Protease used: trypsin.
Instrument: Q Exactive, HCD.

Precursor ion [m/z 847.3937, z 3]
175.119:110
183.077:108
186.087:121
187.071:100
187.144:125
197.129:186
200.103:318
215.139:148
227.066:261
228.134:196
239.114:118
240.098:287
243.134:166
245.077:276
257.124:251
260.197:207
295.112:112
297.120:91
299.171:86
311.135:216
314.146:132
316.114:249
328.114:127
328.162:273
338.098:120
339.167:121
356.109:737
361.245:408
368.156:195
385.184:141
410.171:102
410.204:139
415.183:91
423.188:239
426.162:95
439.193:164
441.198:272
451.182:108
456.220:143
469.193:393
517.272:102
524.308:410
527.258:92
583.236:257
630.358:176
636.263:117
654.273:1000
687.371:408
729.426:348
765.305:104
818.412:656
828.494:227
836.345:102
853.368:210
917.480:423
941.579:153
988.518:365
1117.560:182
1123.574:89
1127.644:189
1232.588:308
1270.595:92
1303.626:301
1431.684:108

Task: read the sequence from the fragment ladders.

Neutral precursor mass: 2539.159 Da, from m/z 847.3937 at charge 3+.

For the y series, read from the C-terminus and start from water plus a proton (19.018):
y2 260.197: +241.179 = a gap (could be K + L/I, in either order)
y3 361.245: +101.048 = T
y4 524.308: +163.063 = Y
y5 687.371: +163.063 = Y
y6 818.412: +131.041 = M
y7 917.480: +99.068 = V
y8 988.518: +71.038 = A
y9 1117.560: +129.042 = E
y10 1232.588: +115.028 = D
y11 1303.626: +71.038 = A
y12 1431.684: +128.058 = Q
MH+ exceeds the last y ion by 1108.48, corresponding to an unread stretch

b series, N-terminal end first, starting from the mass of a proton (1.007):
b ion 227.066: +226.059 = an unread stretch
b ion 356.109: +129.043 = E
b ion 469.193: +113.084 = L/I
b ion 583.236: +114.043 = N
b ion 654.273: +71.037 = A
b ion 853.368: +199.095 = a gap (could be A + Q, in either order)

From b 853.368, y 1431.684 and the neutral mass: 256.12 = a mass that would fit Q + Q

These steps get as far as [gap 226.059]ELNA[gap 199.095][gap 256.12]QADEAVMYYT[gap 241.179], leaving the gaps open. L = Leu or Ile.

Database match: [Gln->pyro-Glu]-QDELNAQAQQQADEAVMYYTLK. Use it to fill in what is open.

[Gln->pyro-Glu]-QD weighs 226.059, for the gap of 226.059.
QA weighs 199.096, for the gap of 199.095.
QQ weighs 256.117, for the gap of 256.12.
LK weighs 241.179, for the gap of 241.179.
The whole peptide comes to 2539.154 Da, against 2539.159 measured.

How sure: confident, 99%
Marked peaks: 654.27 [b6] | 356.11 [b3] | 818.41 [y6] | 917.48 [y7] | 524.31 [y4] | 361.25 [y3] | 687.37 [y5] | 469.19 [b4] | 988.52 [y8] | 200.10 [internal AQ] | 1232.59 [y10] | 1303.63 [y11] | 245.08 [internal DE] | 328.16 [internal QAQ] | 441.20 [a4] | 227.07 [b2] | 583.24 [b5] | 257.12 [internal QQ] | 316.11 [internal ADE] | 853.37 [b8] | 260.20 [y2] | 228.13 [internal LN] | 197.13 [internal TL-H2O] | 1117.56 [y9] | 243.13 [internal EL] | 215.14 [internal TL] | 456.22 [internal QAQQ] | 385.18 [internal QQQ] | 314.15 [internal NAQ] | 328.11 [a3] | 187.14 [internal TL-CO] | 186.09 [internal NA] | 338.10 [b3-H2O] | 636.26 [b6-H2O] | 295.11 [internal MY] | 1431.68 [y12] | 451.18 [b4-H2O] | 765.31 [b7-NH3] | 836.35 [b8-NH3] | 187.07 [internal AD] | 415.18 [internal DEAV] | 299.17 [internal LNA]